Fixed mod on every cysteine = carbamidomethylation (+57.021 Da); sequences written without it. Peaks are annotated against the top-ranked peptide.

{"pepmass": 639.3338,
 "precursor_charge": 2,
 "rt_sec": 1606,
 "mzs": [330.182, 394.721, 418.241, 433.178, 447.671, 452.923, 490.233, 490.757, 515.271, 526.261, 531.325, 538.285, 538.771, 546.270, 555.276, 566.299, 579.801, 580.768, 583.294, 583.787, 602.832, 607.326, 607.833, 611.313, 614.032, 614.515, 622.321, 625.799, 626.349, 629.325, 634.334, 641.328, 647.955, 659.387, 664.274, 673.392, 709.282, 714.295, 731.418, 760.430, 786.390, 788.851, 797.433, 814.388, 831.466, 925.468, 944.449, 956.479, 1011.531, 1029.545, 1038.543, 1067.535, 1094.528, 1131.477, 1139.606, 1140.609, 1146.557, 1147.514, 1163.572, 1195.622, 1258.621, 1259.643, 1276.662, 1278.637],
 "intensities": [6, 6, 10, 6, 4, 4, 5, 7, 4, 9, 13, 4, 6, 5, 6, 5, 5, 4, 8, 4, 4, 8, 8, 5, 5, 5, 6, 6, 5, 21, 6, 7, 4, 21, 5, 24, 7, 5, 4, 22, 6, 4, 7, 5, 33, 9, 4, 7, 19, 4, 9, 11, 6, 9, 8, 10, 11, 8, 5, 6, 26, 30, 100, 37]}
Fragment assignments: 418.241 -> y_4; 531.325 -> y_5; 555.276 -> b_6-CH4SO; 607.326 -> precursor-CH4SO^2; 607.833 -> precursor-CH4SO^2 M+1; 659.387 -> y_6; 760.430 -> y_7; 831.466 -> y_8; 1146.557 -> y_11-H2O
Best hit: LADM(+15.99)ATQITAAR
Certainty: 90%
Other contenders: nothing close
Mods: oxidation on M4
Formula: C52H92N16O19S
Calculated monoisotopic mass: 1276.6445 Da
Matched intensity: 19%
Bonds covered: 5 of 11

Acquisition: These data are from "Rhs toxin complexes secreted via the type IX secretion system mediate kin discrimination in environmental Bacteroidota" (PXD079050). Species sampled: Chryseobacterium nematophagum. Proteins were subjected to digestion with trypsin. Acquisition was done on timsTOF HT.